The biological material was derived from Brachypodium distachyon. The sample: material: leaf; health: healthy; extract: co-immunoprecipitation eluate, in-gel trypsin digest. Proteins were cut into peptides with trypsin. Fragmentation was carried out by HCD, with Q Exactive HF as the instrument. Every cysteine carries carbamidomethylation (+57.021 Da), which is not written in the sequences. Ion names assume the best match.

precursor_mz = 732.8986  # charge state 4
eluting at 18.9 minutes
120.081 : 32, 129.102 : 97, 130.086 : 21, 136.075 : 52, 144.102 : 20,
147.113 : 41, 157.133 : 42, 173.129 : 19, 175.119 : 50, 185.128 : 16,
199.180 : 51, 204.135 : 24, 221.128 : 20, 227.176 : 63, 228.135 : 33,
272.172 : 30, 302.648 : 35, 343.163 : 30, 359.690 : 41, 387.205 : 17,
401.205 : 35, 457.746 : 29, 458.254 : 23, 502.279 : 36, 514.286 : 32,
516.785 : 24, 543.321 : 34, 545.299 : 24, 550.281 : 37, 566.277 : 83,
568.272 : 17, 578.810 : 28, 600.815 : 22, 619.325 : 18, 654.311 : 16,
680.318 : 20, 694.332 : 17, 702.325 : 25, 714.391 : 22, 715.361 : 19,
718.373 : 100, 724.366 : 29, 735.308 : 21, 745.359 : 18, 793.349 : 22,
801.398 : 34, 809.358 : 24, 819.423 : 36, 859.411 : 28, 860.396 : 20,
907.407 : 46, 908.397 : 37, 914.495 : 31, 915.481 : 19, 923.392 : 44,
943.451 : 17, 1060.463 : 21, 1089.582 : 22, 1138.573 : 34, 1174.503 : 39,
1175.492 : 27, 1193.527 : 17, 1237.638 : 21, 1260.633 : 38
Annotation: y1 +K at 147.113, y7 at 718.373, y7^2 at 359.690, y8 +T at 819.423, y12 at 1260.633, y25^3 at 915.481, b2 +AL at 185.128, b6 at 702.325, b7 +V at 801.398, b7^2 at 401.205, b8 +L at 914.495, b8^2 at 457.746, b9^2 +L at 514.286, b10^2 +E at 578.810, b13^2 +GTL at 714.391, y1-18 at 129.102, y1-17 at 130.086, y6-17^2 at 302.648, b6-17^2 at 343.163, a2 at 157.133
Likeliest peptide: ALNEHHVLLEGTLLKPNMVTPGSDSKK
Confidence in the match: 90%
PTMs: none; Formula: C128H214N36O40S; Calculated mass: 2927.5539 Da; Mass error: +3.9 ppm; Matched intensity: 37%; Bonds covered: 11 of 26; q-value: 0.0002; Residues the ladder does not order: A1-L2, N3-H6, G11-L13, L14-K15, P16-V19, P21-K26